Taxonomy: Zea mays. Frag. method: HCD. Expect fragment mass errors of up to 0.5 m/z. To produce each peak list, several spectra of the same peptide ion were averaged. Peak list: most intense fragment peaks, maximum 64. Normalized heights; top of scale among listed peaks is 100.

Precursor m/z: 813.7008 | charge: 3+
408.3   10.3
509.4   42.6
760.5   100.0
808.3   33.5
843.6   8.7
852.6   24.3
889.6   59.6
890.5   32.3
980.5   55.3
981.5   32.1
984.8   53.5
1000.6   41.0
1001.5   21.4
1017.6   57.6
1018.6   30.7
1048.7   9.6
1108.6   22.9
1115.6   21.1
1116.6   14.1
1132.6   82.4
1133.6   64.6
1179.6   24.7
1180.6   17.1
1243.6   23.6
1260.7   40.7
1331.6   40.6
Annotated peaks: 760.5 -> y6; 889.6 -> y7 +E; 1017.6 -> y8 +Q; 509.4 -> y8++; 1132.6 -> y9 +D; 1260.7 -> y10 +Q; 1331.6 -> y11 +A; 984.8 -> y17++; 1048.7 -> y18++ +Q; 980.5 -> b9; 1108.6 -> b10 +Q; 1179.6 -> b11 +A; 1000.6 -> y8-NH3; 1115.6 -> y9-NH3; 1243.6 -> y10-NH3; 890.5 -> y7 isotope; 981.5 -> b9 isotope; 1001.5 -> y8-NH3 isotope; 1018.6 -> y8 isotope; 1116.6 -> y9-NH3 isotope; 1133.6 -> y9 isotope; 1180.6 -> b11 isotope
Proposed sequence: NTQQHQGGEQAQDQENEVKDR
ID confidence: 90%
Molecular formula: C95H151N35O41 | Monoisotopic mass: 2438.0807 Da | Cleavages seen: 9 of 20